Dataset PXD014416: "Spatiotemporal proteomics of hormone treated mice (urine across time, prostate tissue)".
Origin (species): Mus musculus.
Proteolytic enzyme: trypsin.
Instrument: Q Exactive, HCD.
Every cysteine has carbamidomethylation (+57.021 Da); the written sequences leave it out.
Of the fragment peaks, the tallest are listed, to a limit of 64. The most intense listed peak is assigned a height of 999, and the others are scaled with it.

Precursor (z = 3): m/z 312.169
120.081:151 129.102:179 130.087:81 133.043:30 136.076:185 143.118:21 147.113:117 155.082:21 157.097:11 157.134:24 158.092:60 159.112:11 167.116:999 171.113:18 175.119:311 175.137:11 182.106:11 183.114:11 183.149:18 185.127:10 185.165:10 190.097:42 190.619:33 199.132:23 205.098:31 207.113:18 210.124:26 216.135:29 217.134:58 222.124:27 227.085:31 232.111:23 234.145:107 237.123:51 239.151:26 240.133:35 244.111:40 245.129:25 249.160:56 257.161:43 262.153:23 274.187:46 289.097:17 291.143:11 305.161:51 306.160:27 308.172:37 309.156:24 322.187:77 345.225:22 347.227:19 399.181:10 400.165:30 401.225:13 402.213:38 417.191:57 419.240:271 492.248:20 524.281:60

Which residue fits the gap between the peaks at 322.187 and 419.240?
The difference is 97.053, which corresponds to proline (P), residue mass 97.053.

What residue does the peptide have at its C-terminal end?
R (arginine).

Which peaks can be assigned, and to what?
175.119 = y1 +R | 322.187 = y2 +F | 419.240 = y3 +P | 210.124 = y3++ | 257.161 = b2 +KQ | 417.191 = b3 +C | 158.092 = y1-NH3 | 305.161 = y2-NH3 | 402.213 = y3-NH3 | 239.151 = b2-H2O | 240.133 = b2-NH3 | 120.081 = b2-H2O++ | 399.181 = b3-H2O | 400.165 = b3-NH3 | 133.043 = C(cam) immonium

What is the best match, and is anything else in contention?
KQCVPFR (confident)